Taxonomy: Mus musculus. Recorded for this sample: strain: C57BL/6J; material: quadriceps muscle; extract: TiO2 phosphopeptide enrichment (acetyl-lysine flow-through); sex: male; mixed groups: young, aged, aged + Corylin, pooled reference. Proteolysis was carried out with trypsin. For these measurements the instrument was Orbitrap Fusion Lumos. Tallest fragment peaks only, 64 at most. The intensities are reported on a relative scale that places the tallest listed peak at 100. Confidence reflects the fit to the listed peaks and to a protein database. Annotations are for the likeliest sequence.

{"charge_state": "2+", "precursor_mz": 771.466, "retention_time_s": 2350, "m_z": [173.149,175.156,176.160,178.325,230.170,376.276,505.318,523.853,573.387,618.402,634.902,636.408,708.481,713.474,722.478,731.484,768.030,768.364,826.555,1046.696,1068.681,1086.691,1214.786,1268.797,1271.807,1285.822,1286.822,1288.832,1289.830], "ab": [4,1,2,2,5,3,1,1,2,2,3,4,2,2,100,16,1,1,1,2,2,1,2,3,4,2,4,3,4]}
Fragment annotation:
- 376.276: y1
- 505.318: y2
- 618.402: y3
- 1046.696: y5
- 523.853: y5++
- 573.387: y6++
- 826.555: b4-H3PO4
- 1068.681: b6-H3PO4
- 722.478: precursor-H3PO4++
- 230.170: tag ion
First choice: (+229.16)-S(+79.97)VAK(+229.16)LEK(+229.16) [confident, 99%]
Modifications: a TMT 6/10/11-plex tag on the N-terminus, phosphorylation on S1, a TMT 6/10/11-plex tag on K4 and a TMT 6/10/11-plex tag on K7 | Chemical formula: C58[13C]12H124N12[15N]3O20P | Share of listed intensity explained: 66% | Bond coverage: 5 of 6 | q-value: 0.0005 | Observed mass: 1540.917 Da